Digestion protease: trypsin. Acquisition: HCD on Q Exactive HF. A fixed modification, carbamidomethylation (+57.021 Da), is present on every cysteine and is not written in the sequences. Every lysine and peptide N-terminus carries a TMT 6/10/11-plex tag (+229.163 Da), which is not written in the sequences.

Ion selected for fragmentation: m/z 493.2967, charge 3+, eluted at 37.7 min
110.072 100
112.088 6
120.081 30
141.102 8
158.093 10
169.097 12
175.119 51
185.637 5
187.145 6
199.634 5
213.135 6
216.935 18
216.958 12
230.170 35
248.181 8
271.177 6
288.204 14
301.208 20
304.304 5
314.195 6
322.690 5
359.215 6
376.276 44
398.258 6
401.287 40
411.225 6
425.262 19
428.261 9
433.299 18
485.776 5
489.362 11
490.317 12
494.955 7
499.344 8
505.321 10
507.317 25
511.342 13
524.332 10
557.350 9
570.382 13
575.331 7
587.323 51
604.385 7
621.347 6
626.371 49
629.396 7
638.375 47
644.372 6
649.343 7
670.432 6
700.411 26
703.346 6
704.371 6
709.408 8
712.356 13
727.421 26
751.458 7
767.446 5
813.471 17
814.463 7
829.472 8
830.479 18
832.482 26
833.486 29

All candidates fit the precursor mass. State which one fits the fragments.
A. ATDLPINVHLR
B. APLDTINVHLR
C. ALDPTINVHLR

B: APLDTINVHLR.

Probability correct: 99%
Labelled peaks: 110.07 is imm(H) | 112.09 is imm(R-NH3) | 158.09 is y1-NH3 | 175.12 is y1 | 213.14 is y3²⁺ | 230.17 is whole tag | 271.18 is y2-NH3 | 288.20 is y2 | 301.21 is b1 | 398.26 is b2 | 425.26 is y3 | 511.34 is b3 | 524.33 is y4 | 587.32 is b9-NH3²⁺ | 621.35 is y5-NH3 | 626.37 is b4 | 638.38 is y5 | 709.41 is b5-H2O | 727.42 is b5 | 751.46 is y6